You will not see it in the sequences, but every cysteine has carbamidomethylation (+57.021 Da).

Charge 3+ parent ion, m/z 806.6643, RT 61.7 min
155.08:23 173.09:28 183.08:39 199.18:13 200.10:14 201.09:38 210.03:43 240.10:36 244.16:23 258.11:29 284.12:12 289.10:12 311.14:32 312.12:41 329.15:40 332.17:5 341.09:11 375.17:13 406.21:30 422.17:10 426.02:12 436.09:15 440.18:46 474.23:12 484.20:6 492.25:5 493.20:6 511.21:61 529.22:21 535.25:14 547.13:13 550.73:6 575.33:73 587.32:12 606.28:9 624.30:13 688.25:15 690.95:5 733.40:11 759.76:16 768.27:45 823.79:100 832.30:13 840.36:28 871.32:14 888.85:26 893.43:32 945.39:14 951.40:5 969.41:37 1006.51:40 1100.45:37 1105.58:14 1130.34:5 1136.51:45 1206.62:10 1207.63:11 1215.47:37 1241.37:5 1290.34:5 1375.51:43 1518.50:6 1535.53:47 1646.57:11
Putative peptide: EAEQALLQCCDMED[Dehydrated]HAECVK
Match probability: 0.85
Formula: C96H152N28O37S4 | Theoretical neutral mass: 2416.9756 Da | Precursor mass error: -1.9 ppm | Backbone bonds with an ion: 13 of 19 | Precursor neutral mass: 2416.971 Da | Order taken from the database: E1-A2, E3-A5, D14-H15, C18-K20
Peaks accounted for: a2 at 173.09 | b2-H2O at 183.08 | int QA at 200.10 | b2 at 201.09 | int EQ-H2O at 240.10 | int EQ at 258.11 | int QC at 289.10 | int AEQ-H2O at 311.14 | b3-H2O at 312.12 | int AEQ at 329.15 | y3 at 406.21 | int CCD at 436.09 | b4-H2O at 440.18 | b5-H2O at 511.21 | b5 at 529.22 | y4 at 535.25 | y9^2+ at 550.73 | y5 at 606.28 | b6-H2O at 624.30 | y11^2+ at 688.25 | y12-NH3^2+ at 759.76 | y12^2+ at 768.27 | y13-NH3^2+ at 823.79 | y13^2+ at 832.30 | y7 at 840.36 | y14^2+ at 888.85 | y15^2+ at 945.39 | y8-H2O at 951.40 | y8 at 969.41 | y9 at 1100.45 | y10 at 1215.47 | y11 at 1375.51 | y12-NH3 at 1518.50 | y12 at 1535.53 | y13-NH3 at 1646.57

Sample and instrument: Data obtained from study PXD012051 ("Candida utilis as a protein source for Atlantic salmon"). Sample species: Salmo salar. Recorded for this sample: material: blood plasma. The proteins underwent trypsin digestion. Measurements were performed with Q Exactive as the instrument.